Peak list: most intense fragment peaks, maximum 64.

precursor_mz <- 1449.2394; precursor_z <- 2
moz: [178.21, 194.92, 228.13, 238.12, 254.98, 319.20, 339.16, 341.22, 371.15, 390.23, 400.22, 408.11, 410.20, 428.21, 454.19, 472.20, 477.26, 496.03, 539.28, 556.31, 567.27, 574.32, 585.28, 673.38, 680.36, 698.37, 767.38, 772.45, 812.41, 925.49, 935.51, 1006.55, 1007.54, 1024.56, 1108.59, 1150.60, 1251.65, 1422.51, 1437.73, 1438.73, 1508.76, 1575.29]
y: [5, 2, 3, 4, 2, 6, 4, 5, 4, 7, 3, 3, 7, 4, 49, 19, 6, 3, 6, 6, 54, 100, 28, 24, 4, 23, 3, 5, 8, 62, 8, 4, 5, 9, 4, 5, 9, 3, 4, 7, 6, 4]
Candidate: (pyro)-QTSATILNIVTTYAWTGSAYVVPSATAK (99%)
PTMs: cyclisation to pyroglutamate on the N-terminus; Calculated mass: 2896.4858 Da; Precursor mass error: -7.4 ppm; Share of listed intensity explained: 90%; Backbone bonds with an ion: 19 of 27; Taxon: Flavobacterium johnsoniae; Residues the ladder does not order: Q1-A4, T11-Y13, G17-S18, T26-K28
Interpreted peaks: 574.32 [y6]; 925.49 [b9]; 567.27 [b6-H2O]; 454.19 [b5-H2O]; 585.28 [b6]; 673.38 [y7]; 698.37 [b7]; 472.20 [b5]; 1024.56 [b10]; 1251.65 [y13]; 935.51 [y9]; 812.41 [b8]; 390.23 [y4]; 1438.73 [y14+i]; 1508.76 [y15]; 556.31 [y6-H2O]; 319.20 [y3]; 477.26 [y5]; 1150.60 [y12]; 772.45 [y8]; 341.22 [internal ILN]; 1007.54 [b10-NH3]; 680.36 [b7-H2O]; 1437.73 [y14]; 371.15 [b4]; 428.21 [internal PSATA]; 1108.59 [b11-NH3]; 1006.55 [y10]; 228.13 [internal LN]

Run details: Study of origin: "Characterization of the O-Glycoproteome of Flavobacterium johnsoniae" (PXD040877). Source species: Flavobacterium johnsoniae UW101. Recorded for this sample: strain: UW101; material: soluble fraction; extract: SDS-PAGE gel bands, trypsin digest. Proteolytic enzyme: trypsin. Mass spectrometer used: Orbitrap Fusion Lumos.